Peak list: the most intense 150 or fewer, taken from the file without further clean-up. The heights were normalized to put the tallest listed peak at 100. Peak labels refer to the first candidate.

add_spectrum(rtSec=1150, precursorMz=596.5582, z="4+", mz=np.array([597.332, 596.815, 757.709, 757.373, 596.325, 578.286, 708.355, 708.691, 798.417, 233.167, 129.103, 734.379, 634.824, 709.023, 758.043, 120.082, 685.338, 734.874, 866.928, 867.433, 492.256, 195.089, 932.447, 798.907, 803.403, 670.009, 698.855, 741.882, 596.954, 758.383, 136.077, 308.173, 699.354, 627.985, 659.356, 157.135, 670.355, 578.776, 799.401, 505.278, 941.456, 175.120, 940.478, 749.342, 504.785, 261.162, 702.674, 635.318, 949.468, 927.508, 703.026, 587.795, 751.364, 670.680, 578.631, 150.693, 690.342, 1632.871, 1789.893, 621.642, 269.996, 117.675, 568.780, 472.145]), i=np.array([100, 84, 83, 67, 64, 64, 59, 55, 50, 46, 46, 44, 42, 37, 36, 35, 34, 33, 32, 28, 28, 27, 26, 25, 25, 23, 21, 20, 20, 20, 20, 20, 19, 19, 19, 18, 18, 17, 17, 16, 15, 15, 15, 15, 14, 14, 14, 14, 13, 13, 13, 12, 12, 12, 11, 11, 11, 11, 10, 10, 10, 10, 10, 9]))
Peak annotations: 175.120 y1 +R, 492.256 y8^2+, 578.286 y10^2+ +GD, 634.824 y11^2+ +L, 698.855 y12^2+ +Q, 734.379 y13^2+ +A, 798.417 y14^2+ +Q, 866.928 y15^2+ +H, 940.478 y16^2+ +F, 670.009 y17^3+ +K, 708.355 y18^3+ +D, 757.373 y19^3+ +F, 261.162 b2 +IF, 751.364 b13^2+, 690.342 y12-17^2+, 233.167 a2, 195.089 int(HG), 120.082 immonium F, 699.354 y12^2+ M+1, 708.691 y18^3+ M+1, 709.023 y18^3+ M+2, 734.874 y13^2+ M+1, 757.709 y19^3+ M+1, 758.043 y19^3+ M+2, 758.383 y19^3+ M+3, 867.433 y15^2+ M+1
ID: IFDKFHQAQLGDTVEEHGRR
Confidence: 99%
Next best: none
Mods: none; Error: +8.7 ppm; Share of listed intensity explained: 52%; Cleavages seen: 13 of 19; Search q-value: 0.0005; Protein match: histidine kinase (C3Y92_03160, A0A4V0YQH2); Protein positions: 578-597; Stretches of unproven order: G11-D12, V14-R19

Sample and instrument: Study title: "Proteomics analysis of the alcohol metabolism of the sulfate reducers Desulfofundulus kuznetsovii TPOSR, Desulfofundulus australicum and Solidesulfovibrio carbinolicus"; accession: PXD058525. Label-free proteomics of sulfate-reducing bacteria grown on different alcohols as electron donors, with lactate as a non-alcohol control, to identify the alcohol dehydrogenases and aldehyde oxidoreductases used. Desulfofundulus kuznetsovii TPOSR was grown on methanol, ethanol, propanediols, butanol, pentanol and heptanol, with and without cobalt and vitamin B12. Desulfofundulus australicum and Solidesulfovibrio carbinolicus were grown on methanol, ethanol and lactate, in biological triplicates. Conditions of this sample: material: cells; genotype: wild type; treatment: electron donor: methanol; dose: 20 mM; medium: sulfate basal medium with cobalt and vitamin B12; time: mid-exponential phase. Enzyme used for proteolysis: trypsin. Setup: Orbitrap Exploris 480, HCD.